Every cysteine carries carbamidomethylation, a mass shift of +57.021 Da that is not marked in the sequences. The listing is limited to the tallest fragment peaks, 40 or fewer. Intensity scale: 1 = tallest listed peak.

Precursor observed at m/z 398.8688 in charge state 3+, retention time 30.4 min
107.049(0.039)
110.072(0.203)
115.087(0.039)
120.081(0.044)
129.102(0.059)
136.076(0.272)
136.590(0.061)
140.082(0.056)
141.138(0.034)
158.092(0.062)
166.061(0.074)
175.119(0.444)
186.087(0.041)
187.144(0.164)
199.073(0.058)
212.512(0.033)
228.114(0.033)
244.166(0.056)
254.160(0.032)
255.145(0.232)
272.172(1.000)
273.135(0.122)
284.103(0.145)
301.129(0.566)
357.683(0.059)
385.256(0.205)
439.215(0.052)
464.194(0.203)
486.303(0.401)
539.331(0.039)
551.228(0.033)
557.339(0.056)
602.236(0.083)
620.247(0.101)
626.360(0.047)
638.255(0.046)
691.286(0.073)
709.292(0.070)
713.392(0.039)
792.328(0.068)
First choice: YHYSSATIPR
Confidence: almost certain
Formula: C54H79N15O16
Monoisotopic mass: 1193.5829 Da
Matched intensity: 80%
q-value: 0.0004
Residues whose order the peaks leave open: Y1-H2
Ion assignments: [(110.072, "imm H"), (136.076, "imm Y"), (136.590, "y2 2+"), (158.092, "y1-NH3"), (175.119, "y1"), (254.160, "y2-H2O"), (255.145, "y2-NH3"), (272.172, "y2"), (273.135, "a2"), (301.129, "b2"), (385.256, "y3"), (464.194, "b3"), (486.303, "y4"), (539.331, "y5-H2O"), (551.228, "b4"), (557.339, "y5"), (620.247, "b5-H2O"), (626.360, "y6-H2O"), (638.255, "b5"), (691.286, "b6-H2O"), (709.292, "b6"), (713.392, "y7-H2O"), (792.328, "b7-H2O")]

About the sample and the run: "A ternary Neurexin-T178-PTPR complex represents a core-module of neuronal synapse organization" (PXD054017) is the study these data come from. Species in the dataset: Mus musculus and Rattus norvegicus. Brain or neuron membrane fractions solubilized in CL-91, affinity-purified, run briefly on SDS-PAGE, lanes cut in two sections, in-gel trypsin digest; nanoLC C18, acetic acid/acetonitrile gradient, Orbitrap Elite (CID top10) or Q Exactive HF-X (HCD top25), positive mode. Proteins were proteolysed with trypsin.